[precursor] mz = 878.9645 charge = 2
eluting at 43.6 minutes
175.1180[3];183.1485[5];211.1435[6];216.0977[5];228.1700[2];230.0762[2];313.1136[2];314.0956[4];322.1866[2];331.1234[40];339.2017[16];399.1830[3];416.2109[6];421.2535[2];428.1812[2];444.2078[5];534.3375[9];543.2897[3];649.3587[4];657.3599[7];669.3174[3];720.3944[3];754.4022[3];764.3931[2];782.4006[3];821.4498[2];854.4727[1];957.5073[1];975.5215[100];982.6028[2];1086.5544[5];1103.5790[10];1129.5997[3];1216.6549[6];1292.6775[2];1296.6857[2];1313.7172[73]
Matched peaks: {"y9": 975.5215, "y12": 1313.7172, "b3": 331.1234, "internal-PLQ": 339.2017, "y10": 1103.5790, "y4": 534.3375, "y12++": 657.3599, "y11": 1216.6549, "a4": 416.2109, "internal-LP": 211.1435, "y10-NH3": 1086.5544, "b2": 216.0977, "internal-LP-CO": 183.1485, "b4": 444.2078, "b3-NH3": 314.0956, "y5": 649.3587, "y10-H2O++": 543.2897, "b7": 782.4006, "y1": 175.1180, "y6": 720.3944, "a7": 754.4022, "y12-NH3": 1296.6857, "b7-H2O": 764.3931, "y7": 821.4498, "y2": 322.1866, "internal-ND": 230.0762, "y3": 421.2535, "b3-H2O": 313.1136, "y9-H2O": 957.5073}
Interpretation: TNDLPLQPGTADLVFR
Certainty: 99%
Alternatives: none close
Mods: none | Molecular formula: C78H125N21O25 | Calculated mass: 1755.9155 Da | Matched intensity: 95% | Backbone bonds with an ion: 13 of 15 | Observed mass: 1755.914 Da

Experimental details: Taxonomy: Arabidopsis thaliana. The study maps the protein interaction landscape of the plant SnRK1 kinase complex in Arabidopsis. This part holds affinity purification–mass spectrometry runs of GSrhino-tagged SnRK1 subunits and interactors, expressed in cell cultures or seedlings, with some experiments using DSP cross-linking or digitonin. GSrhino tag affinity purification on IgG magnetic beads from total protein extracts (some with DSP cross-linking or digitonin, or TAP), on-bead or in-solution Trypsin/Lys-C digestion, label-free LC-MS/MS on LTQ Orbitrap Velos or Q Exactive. Enzymatic digestion was performed using trypsin.